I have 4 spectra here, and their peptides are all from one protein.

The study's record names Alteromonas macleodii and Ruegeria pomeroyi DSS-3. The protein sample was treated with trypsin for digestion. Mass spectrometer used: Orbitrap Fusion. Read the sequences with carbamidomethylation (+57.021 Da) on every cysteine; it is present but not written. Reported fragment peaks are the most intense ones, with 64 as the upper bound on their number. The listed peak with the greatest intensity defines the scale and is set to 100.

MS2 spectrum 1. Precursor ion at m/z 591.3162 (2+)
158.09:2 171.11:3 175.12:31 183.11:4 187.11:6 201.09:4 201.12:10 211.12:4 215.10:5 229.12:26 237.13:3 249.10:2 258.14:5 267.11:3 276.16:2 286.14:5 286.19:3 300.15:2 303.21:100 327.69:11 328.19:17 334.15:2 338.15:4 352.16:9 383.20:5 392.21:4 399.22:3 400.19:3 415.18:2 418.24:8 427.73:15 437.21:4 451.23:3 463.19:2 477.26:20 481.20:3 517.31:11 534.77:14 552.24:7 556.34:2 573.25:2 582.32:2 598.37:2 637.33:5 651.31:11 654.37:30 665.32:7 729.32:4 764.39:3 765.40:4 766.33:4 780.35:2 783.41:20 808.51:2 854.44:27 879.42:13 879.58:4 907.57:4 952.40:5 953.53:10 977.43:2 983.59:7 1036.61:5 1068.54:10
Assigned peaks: 175.12 -> y1 +R, 303.21 -> y2 +K, 418.24 -> y3 +D, 517.31 -> y4 +V, 654.37 -> y5 +H, 327.69 -> y5^2, 783.41 -> y6 +E, 392.21 -> y6^2, 854.44 -> y7 +A, 427.73 -> y7^2, 477.26 -> y8^2 +V, 1068.54 -> y9 +D, 534.77 -> y9^2, 229.12 -> b2 +ID, 328.19 -> b3 +V, 399.22 -> b4 +A, 665.32 -> b6 +EH, 764.39 -> b7 +V, 879.42 -> b8 +D, 158.09 -> y1-17, 286.19 -> y2-17, 765.40 -> y6-18, 383.20 -> y6-18^2, 201.12 -> a2, 637.33 -> a6, 171.11 -> int(VA), 187.11 -> int(DV-28), 201.09 -> int(AE), 215.10 -> int(DV), 237.13 -> int(HV), 249.10 -> int(EH-18), 267.11 -> int(EH), 286.14 -> int(DVA), 300.15 -> int(VAE), 338.15 -> int(AEH), 352.16 -> int(HVD), 415.18 -> int(DVAE), 437.21 -> int(VAEH), 481.20 -> int(EHVD)
Candidates:
1. IDVAEHVDKR (prob. 0.99)
Probable second peptide in the scan: ARGDEAEFER [z=2] - 451.23 -> y3, 651.31 -> y5, 729.32 -> b7, 780.35 -> y6, 952.40 -> y8

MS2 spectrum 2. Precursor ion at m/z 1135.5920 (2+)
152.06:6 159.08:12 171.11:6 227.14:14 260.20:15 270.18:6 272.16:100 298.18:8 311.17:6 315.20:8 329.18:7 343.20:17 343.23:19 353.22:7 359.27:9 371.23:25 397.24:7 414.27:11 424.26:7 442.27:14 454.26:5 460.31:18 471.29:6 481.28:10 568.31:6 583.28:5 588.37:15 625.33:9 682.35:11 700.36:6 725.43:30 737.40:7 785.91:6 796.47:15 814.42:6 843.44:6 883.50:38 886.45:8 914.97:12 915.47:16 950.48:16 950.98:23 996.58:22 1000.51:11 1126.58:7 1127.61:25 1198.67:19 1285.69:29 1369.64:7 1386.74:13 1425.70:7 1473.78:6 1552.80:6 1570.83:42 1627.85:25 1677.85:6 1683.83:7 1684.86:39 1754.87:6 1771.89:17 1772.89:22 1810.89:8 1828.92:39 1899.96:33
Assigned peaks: 260.20 -> y2 +LK, 359.27 -> y3 +V, 460.31 -> y4 +T, 588.37 -> y5 +Q, 725.43 -> y6 +H, 796.47 -> y7 +A, 883.50 -> y8 +S, 996.58 -> y9 +L, 1127.61 -> y10 +M, 1198.67 -> y11 +A, 1285.69 -> y12 +S, 1386.74 -> y13 +T, 1473.78 -> y14 +S, 1570.83 -> y15 +P, 785.91 -> y15^2, 1627.85 -> y16 +G, 814.42 -> y16^2, 1684.86 -> y17 +G, 1771.89 -> y18 +S, 886.45 -> y18^2, 1828.92 -> y19 +G, 914.97 -> y19^2, 1899.96 -> y20 +A, 950.48 -> y20^2, 159.08 -> b2 +TG, 272.16 -> b3 +L, 371.23 -> b4 +V, 442.27 -> b5 +A, 700.36 -> b9, 1810.89 -> b20, 1552.80 -> y15-18, 1754.87 -> y18-17, 353.22 -> b4-18, 424.26 -> b5-18, 481.28 -> b6-18, 568.31 -> b7-18, 625.33 -> b8-18, 682.35 -> b9-18, 343.23 -> a4, 414.27 -> a5, 1126.58 -> p-18^2, 171.11 -> int(GL), 270.18 -> int(GLV), 311.17 -> int(QTV-18), 329.18 -> int(QTV), 915.47 -> y19^2 M+1, 950.98 -> y20^2 M+1, 1772.89 -> y18 M+1
Candidates:
1. TGLVAGSGGPSTSAMLSAHQTVLK (prob. 0.99)

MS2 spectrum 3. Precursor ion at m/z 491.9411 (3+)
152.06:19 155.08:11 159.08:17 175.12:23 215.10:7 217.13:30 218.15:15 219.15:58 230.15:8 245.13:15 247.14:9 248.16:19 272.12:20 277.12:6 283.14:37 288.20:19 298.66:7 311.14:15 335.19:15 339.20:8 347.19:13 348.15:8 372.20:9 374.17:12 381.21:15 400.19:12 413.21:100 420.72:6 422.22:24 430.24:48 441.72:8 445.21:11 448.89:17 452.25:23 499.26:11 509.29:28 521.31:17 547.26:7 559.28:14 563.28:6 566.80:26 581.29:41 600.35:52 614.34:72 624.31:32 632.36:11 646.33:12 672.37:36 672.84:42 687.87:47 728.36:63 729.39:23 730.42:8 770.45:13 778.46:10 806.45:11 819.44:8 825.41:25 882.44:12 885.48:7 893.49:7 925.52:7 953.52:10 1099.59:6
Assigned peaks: 248.16 -> y2 +TK, 335.19 -> y3 +S, 422.22 -> y4 +S, 632.36 -> y6 +PI, 521.31 -> y10^2, 614.34 -> y12^2 +GE, 687.87 -> y13^2 +F, 247.14 -> b2 +VF, 646.33 -> b6, 230.15 -> y2-18, 219.15 -> a2, 400.19 -> int(GEGR)
Candidates:
1. VFGEGRVPPISSTK (prob. 0.99)

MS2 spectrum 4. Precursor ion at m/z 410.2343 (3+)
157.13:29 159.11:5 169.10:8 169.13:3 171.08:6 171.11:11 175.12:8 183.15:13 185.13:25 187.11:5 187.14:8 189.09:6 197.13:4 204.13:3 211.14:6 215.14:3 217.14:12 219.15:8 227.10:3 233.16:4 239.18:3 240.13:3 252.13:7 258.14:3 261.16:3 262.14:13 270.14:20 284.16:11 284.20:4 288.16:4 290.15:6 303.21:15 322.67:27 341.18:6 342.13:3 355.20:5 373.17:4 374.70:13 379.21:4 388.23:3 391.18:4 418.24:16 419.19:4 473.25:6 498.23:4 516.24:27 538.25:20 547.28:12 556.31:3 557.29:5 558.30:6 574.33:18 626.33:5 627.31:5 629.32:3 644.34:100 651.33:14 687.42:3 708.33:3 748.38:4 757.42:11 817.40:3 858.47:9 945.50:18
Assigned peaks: 303.21 -> y2 +RK, 418.24 -> y3 +D, 547.28 -> y4 +E, 644.34 -> y5 +P, 322.67 -> y5^2, 757.42 -> y6 +L, 379.21 -> y6^2, 858.47 -> y7 +T, 945.50 -> y8 +S, 473.25 -> y8^2, 558.30 -> y10^2 +AV, 185.13 -> b2 +LA, 284.20 -> b3 +V, 626.33 -> y5-18, 627.31 -> y5-17, 157.13 -> a2, 159.11 -> int(VS-28), 169.10 -> int(VS-18), 171.08 -> int(ST-18), 171.11 -> int(AV), 183.15 -> int(LP-28), 187.11 -> int(VS), 187.14 -> int(TL-28), 189.09 -> int(ST), 197.13 -> int(TL-18), 211.14 -> int(LP), 215.14 -> int(TL), 227.10 -> int(PE), 240.13 -> int(AVS-18), 258.14 -> int(AVS), 270.14 -> int(VST-18), 288.16 -> int(VST), 342.13 -> int(PED), 498.23 -> int(PEDR)
Candidates:
1. LAVSTLPEDRK (prob. 0.99)

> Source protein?
3-oxoacyl-[acyl-carrier-protein] synthase 1 (fabB, Q5LKE1, Ruegeria pomeroyi).

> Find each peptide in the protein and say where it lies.
IDVAEHVDKR (54-63), TGLVAGSGGPSTSAMLSAHQTVLK (98-121), LAVSTLPEDRK (282-292), VFGEGRVPPISSTK (317-330).

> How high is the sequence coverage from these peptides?
They account for 59 of the protein's 409 residues (14%).